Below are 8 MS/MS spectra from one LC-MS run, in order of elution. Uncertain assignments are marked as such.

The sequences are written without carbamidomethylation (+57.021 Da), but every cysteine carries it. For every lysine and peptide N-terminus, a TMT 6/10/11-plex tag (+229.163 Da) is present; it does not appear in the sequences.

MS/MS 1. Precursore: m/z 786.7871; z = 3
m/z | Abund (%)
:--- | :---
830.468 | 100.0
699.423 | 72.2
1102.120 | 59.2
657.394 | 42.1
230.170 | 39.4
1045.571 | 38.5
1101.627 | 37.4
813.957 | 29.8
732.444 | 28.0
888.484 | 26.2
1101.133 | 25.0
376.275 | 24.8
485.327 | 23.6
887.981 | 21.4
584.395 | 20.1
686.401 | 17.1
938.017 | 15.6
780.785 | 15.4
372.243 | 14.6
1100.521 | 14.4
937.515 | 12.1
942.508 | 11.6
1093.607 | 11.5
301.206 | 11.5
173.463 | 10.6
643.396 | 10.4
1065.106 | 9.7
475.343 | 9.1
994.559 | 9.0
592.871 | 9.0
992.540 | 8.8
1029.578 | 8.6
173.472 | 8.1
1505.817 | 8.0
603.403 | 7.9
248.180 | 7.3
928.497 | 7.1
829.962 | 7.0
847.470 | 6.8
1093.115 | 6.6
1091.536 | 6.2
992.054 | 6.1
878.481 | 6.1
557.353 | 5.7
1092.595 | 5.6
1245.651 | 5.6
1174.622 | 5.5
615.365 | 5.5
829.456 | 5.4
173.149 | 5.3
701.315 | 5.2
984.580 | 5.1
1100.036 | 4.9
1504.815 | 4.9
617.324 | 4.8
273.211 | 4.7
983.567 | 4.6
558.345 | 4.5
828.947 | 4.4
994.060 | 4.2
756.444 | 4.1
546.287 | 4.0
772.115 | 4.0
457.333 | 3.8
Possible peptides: {"AAIVN(deam)GKAEPTDEQVK": "99%"}
Chemical formula: C95[13C]12H179N22[15N]3O33; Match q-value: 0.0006
Fragment ions: 376.275 = y1+ | 475.343 = y2+ | 603.403 = y3+ | 732.444 = y4+ | 847.470 = y5+ | 1045.571 = y7+ | 1174.622 = y8+ | 1245.651 = y9+ | 830.468 = y11++ | 887.981 = y12++ | 937.515 = y13++ | 994.060 = y14++ | 1029.578 = y15++ | 301.206 = b1+ | 372.243 = b2+ | 485.327 = b3+ | 584.395 = b4+ | 699.423 = b5+ | 756.444 = b6+ | 557.353 = b7++ | 592.871 = b8++ | 657.394 = b9++ | 813.957 = b12++ | 878.481 = b13++ | 942.508 = b14++ | 829.456 = y5-H2O+ | 273.211 = a1+ | 457.333 = a3+ | 780.785 = precursor-H2O+++ | 558.345 = internal KAE | 615.365 = internal GKAE | 230.170 = intact tag | 888.484 = y12++ isotope | 938.017 = y13++ isotope | 994.559 = y14++ isotope

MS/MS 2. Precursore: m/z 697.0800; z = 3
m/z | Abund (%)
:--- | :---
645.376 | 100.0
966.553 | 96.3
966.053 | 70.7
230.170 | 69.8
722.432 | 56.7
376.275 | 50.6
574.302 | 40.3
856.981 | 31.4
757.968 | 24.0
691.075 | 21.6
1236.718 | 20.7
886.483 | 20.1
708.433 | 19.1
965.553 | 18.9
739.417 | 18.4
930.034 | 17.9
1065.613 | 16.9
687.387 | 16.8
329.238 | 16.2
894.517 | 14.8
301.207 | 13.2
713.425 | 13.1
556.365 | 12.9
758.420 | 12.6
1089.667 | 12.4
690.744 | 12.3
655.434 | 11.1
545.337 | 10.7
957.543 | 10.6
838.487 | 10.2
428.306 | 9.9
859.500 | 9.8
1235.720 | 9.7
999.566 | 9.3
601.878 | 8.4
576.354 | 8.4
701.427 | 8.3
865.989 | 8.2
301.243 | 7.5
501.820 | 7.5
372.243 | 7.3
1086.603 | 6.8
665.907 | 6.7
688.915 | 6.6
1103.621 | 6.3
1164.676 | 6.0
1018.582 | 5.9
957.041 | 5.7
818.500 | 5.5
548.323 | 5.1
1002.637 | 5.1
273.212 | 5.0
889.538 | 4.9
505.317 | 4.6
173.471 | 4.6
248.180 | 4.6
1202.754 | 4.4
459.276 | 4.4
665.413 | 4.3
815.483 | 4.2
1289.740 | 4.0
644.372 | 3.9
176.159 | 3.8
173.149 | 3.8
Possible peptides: {"AASDLAQLSKPGDK with an M+1 precursor": "99%"}
Chemical formula: C83[13C]12H161N20[15N]3O28; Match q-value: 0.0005
Fragment ions: 376.275 = y1+ | 548.323 = y3+ | 645.376 = y4+ | 1002.637 = y5+ | 501.820 = y5++ | 1089.667 = y6+ | 545.337 = y6++ | 1202.754 = y7+ | 601.878 = y7++ | 665.907 = y8++ | 701.427 = y9++ | 757.968 = y10++ | 815.483 = y11++ | 894.517 = y13++ | 301.207 = b1+ | 372.243 = b2+ | 459.276 = b3+ | 574.302 = b4+ | 687.387 = b5+ | 758.420 = b6+ | 886.483 = b7+ | 999.566 = b8+ | 1086.603 = b9+ | 722.432 = b10++ | 856.981 = b13++ | 713.425 = b10-H2O++ | 273.212 = a1+ | 690.744 = precursor-H2O+++ | 691.075 = precursor-NH3+++ | 655.434 = internal LSKP | 230.170 = intact tag

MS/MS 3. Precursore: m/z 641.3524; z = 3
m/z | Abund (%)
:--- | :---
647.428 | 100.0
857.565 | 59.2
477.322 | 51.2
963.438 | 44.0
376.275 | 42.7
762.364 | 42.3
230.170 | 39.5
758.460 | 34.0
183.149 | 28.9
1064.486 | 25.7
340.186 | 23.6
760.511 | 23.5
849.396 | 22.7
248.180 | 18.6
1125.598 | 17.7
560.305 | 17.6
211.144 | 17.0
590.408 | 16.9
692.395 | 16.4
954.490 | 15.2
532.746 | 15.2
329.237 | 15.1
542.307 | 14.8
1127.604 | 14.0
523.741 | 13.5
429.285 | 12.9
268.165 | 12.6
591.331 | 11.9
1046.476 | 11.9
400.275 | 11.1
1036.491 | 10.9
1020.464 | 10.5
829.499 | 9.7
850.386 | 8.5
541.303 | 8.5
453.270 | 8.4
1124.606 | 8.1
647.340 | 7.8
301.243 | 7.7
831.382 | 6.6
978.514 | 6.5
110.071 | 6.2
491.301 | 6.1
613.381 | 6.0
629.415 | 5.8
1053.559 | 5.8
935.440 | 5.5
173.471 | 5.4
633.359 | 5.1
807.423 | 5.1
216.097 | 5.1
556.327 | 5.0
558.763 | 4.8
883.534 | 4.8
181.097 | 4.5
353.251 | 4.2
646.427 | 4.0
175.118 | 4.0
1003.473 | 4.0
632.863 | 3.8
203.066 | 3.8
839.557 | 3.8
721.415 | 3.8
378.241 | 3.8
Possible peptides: {"VACSDSNTPIGLTK with an M+1 precursor": "99%"}
Chemical formula: C76[13C]8H143N19[15N]2O27S; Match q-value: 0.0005
Fragment ions: 376.275 = y1+ | 477.322 = y2+ | 590.408 = y3+ | 647.428 = y4+ | 760.511 = y5+ | 857.565 = y6+ | 429.285 = y6++ | 329.237 = b1+ | 400.275 = b2+ | 560.305 = b3+ | 647.340 = b4+ | 762.364 = b5+ | 849.396 = b6+ | 963.438 = b7+ | 1064.486 = b8+ | 629.415 = y4-H2O+ | 839.557 = y6-H2O+ | 831.382 = b6-H2O+ | 1046.476 = b8-H2O+ | 301.243 = a1+ | 935.440 = a7+ | 1036.491 = a8+ | 183.149 = internal PI-CO | 203.066 = internal SD | 211.144 = internal PI | 216.097 = internal NT | 268.165 = internal PIG | 230.170 = intact tag

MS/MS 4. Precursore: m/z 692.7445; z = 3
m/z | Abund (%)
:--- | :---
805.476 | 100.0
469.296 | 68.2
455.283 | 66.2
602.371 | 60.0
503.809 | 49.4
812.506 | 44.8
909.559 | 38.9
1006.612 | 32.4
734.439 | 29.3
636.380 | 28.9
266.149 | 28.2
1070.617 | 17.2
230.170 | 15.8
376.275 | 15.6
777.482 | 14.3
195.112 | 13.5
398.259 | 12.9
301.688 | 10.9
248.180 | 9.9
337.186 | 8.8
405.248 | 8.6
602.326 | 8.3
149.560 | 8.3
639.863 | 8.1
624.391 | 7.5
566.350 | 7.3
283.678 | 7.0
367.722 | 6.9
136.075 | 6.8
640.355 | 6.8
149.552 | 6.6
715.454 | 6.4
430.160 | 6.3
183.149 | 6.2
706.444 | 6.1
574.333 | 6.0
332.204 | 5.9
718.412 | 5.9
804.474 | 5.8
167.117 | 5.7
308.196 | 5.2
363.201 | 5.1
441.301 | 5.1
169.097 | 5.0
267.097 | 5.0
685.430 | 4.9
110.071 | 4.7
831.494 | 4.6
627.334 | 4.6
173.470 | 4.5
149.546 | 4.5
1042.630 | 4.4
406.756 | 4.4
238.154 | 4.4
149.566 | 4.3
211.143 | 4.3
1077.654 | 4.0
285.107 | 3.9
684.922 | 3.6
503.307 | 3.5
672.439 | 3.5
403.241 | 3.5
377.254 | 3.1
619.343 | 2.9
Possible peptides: {"PAAPPAAPPAPPPLPEK": "99%"}
Chemical formula: C93[13C]8H160N20[15N]2O24; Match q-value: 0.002
Fragment ions: 376.275 = y1+ | 602.371 = y3+ | 301.688 = y3++ | 715.454 = y4+ | 812.506 = y5+ | 406.756 = y5++ | 909.559 = y6+ | 455.283 = y6++ | 1006.612 = y7+ | 503.809 = y7++ | 1077.654 = y8+ | 636.380 = y10++ | 804.474 = y14++ | 398.259 = b2+ | 469.296 = b3+ | 566.350 = b4+ | 734.439 = b6+ | 805.476 = b7+ | 1070.617 = b10+ | 441.301 = a3+ | 706.444 = a6+ | 777.482 = a7+ | 167.117 = internal PP-CO | 169.097 = internal AP | 183.149 = internal PL-CO | 195.112 = internal PP | 211.143 = internal PL | 266.149 = internal APP | 308.196 = internal PPL | 337.186 = internal AAPP | 363.201 = internal PPAP | 405.248 = internal PPPL | 230.170 = intact tag

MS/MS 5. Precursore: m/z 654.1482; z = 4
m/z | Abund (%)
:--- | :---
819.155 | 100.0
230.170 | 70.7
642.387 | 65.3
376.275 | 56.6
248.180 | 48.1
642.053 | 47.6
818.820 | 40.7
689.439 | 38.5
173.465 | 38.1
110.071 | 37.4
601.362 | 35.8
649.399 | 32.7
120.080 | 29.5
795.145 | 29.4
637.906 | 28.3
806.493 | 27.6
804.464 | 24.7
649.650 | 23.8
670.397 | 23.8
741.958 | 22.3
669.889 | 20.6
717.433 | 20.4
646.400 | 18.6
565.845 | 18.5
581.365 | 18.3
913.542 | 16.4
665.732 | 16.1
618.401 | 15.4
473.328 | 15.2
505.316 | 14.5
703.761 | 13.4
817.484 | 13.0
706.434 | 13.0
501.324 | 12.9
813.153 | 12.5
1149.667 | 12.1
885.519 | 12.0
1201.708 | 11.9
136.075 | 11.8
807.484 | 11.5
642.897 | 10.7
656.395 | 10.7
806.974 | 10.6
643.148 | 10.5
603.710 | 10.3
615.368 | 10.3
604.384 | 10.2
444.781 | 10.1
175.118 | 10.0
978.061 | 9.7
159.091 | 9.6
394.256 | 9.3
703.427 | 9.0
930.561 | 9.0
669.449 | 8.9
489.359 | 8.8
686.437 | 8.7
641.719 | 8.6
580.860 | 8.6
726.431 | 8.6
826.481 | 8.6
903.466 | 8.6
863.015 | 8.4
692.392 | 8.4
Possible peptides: {"AKETIEAHIKDALEK with an M+1 precursor": "99%"}
Chemical formula: C106[13C]16H206N24[15N]4O33; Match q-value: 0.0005
Fragment ions: 376.275 = y1+ | 505.316 = y2+ | 618.401 = y3+ | 689.439 = y4+ | 804.464 = y5+ | 581.365 = y6++ | 637.906 = y7++ | 706.434 = y8++ | 741.958 = y9++ | 863.015 = y11++ | 913.542 = y12++ | 978.061 = y13++ | 394.256 = b3++ | 444.781 = b4++ | 501.324 = b5++ | 565.845 = b6++ | 1201.708 = b7+ | 601.362 = b7++ | 669.889 = b8++ | 726.431 = b9++ | 603.710 = b10+++ | 642.053 = b11+++ | 665.732 = b12+++ | 703.427 = b13+++ | 717.433 = b9-H2O++ | 649.399 = precursor-H2O++++ | 110.071 = immonium H | 230.170 = intact tag | 642.387 = b11+++ isotope | 649.650 = precursor-H2O++++ isotope | 670.397 = b8++ isotope | 703.761 = b13+++ isotope

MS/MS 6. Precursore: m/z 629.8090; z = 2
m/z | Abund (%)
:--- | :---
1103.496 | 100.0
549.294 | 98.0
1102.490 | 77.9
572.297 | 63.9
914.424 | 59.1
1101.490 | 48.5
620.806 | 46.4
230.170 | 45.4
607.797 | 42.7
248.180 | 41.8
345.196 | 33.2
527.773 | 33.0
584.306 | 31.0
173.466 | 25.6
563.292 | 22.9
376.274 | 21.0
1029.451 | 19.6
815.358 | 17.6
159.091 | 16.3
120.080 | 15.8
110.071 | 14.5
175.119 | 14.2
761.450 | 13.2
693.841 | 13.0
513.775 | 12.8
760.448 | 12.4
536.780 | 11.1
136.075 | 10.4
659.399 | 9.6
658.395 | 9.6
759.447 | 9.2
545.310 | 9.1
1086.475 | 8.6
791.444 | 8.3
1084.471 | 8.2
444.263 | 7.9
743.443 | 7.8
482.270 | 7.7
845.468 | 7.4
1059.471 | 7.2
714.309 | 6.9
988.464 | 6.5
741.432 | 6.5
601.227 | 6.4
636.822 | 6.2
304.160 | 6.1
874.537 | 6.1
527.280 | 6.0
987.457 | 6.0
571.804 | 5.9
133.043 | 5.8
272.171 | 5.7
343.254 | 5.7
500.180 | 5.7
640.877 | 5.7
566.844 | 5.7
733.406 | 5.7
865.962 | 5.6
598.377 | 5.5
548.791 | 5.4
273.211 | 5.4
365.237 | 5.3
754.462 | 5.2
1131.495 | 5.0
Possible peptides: {"DVTLTLCAD and a sodium ion in place of a proton (+21.982 Da), position not fixed by the fragments": "90%"}
Fragment ions: 500.180 = y4+ | 601.227 = y5+ | 714.309 = y6+ | 815.358 = y7+ | 914.424 = y8+ | 345.196 = b1+ | 444.263 = b2+ | 545.310 = b3+ | 658.395 = b4+ | 759.447 = b5+ | 741.432 = b5-H2O+ | 620.806 = precursor-H2O++ | 133.043 = immonium C(cam) | 230.170 = intact tag

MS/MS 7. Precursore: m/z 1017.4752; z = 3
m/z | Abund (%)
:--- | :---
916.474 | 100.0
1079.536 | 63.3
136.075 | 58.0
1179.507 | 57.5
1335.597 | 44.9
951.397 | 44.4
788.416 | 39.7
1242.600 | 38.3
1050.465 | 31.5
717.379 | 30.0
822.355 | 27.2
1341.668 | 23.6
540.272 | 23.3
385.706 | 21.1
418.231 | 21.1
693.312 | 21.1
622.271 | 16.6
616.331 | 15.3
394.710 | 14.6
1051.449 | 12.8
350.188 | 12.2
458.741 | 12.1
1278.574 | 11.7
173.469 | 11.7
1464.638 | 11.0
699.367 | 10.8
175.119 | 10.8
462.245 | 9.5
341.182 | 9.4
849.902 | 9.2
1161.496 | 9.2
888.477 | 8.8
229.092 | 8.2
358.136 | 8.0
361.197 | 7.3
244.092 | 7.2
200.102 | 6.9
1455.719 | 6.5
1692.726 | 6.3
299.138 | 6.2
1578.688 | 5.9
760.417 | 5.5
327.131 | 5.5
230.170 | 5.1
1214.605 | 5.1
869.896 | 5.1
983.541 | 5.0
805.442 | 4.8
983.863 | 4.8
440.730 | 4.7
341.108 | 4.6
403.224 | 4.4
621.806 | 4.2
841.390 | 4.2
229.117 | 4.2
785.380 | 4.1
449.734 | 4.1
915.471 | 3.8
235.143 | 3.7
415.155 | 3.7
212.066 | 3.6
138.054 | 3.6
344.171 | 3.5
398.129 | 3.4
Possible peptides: {"GM(ox)PTTAQYYVNNEGVEVEEACTWR with an M+1 precursor": "60%", "GMP(ox)TTAQYYVNNEGVEVEEACTWR with an M+1 precursor": "15%", "GMPTTAQYYVNNEGVEVEEACTW(ox)R with an M+1 precursor": "10%"}
Fragment ions for the first candidate: 175.119 = y1+ | 361.197 = y2+ | 462.245 = y3+ | 622.271 = y4+ | 693.312 = y5+ | 822.355 = y6+ | 951.397 = y7+ | 1050.465 = y8+ | 1179.507 = y9+ | 1278.574 = y10+ | 1335.597 = y11+ | 1464.638 = y12+ | 1578.688 = y13+ | 1692.726 = y14+ | 344.171 = y2-NH3+ | 1161.496 = y9-H2O+ | 358.136 = internal NNE | 415.155 = internal NNEG | 136.075 = immonium Y | 230.170 = intact tag

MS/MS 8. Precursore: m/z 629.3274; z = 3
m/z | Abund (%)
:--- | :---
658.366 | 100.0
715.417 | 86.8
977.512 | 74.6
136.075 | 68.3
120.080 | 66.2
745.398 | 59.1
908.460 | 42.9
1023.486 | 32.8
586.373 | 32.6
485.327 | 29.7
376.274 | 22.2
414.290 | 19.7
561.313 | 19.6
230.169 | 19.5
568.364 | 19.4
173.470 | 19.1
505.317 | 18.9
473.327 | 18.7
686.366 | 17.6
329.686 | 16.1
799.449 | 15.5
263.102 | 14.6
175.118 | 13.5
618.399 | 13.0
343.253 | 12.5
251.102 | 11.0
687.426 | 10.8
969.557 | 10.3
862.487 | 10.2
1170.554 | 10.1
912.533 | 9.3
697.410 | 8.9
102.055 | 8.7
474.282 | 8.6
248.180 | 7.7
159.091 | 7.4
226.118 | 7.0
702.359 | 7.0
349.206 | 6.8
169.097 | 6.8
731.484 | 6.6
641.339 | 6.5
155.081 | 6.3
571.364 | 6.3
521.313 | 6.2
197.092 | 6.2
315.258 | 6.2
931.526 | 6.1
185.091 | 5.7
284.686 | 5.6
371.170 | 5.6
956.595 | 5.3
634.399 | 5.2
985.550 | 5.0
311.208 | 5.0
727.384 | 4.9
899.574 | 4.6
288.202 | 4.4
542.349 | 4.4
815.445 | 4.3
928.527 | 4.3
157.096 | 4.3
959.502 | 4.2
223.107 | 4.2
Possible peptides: {"IAATEFDYSPSWIR with an M+1 precursor": "99%"}
Chemical formula: C85[13C]4H130N19[15N]O25; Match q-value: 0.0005
Fragment ions: 175.118 = y1+ | 288.202 = y2+ | 474.282 = y3+ | 561.313 = y4+ | 658.366 = y5+ | 329.686 = y5++ | 745.398 = y6+ | 908.460 = y7+ | 1023.486 = y8+ | 1170.554 = y9+ | 343.253 = b1+ | 414.290 = b2+ | 485.327 = b3+ | 586.373 = b4+ | 715.417 = b5+ | 862.487 = b6+ | 977.512 = b7+ | 641.339 = y5-NH3+ | 727.384 = y6-H2O+ | 568.364 = b4-H2O+ | 697.410 = b5-H2O+ | 959.502 = b7-H2O+ | 315.258 = a1+ | 687.426 = a5+ | 157.096 = internal SP-CO | 185.091 = internal SP | 223.107 = internal YS-CO | 251.102 = internal YS | 263.102 = internal FD | 371.170 = internal PSW | 102.055 = immonium E | 120.080 = immonium F | 136.075 = immonium Y | 159.091 = immonium W | 230.169 = intact tag

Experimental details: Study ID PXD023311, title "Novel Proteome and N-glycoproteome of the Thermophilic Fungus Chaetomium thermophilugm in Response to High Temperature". Species sampled: Thermochaetoides thermophila. Sample conditions: strain: CGMCC 3.17990; material: mycelium; medium: CCM medium; time: 3 days growth; temperature: 30, 50 and 55 °C mixed in one TMT set; fraction: 8. Protease: trypsin. For these measurements the instrument was Q Exactive Plus and fragmentation was done by HCD.